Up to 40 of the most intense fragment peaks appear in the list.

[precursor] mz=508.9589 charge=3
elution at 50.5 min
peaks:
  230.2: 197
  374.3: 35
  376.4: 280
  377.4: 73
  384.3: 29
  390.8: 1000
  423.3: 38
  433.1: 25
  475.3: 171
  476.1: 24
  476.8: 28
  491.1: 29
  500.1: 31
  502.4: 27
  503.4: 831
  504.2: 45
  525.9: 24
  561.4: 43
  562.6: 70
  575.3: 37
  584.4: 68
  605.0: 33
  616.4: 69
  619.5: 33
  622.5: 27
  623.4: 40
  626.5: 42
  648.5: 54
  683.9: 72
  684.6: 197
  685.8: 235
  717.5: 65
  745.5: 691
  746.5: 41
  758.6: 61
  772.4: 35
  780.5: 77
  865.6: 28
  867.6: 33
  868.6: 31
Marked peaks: none made
Peptide: none found

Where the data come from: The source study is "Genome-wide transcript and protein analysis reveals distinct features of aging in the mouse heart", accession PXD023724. In terms of species, the sample is from Mus musculus. Peptides were generated by digestion with trypsin. The instrument was Orbitrap Fusion, and the fragmentation method was CID. MS2 resolution: low (0.5 m/z tolerance).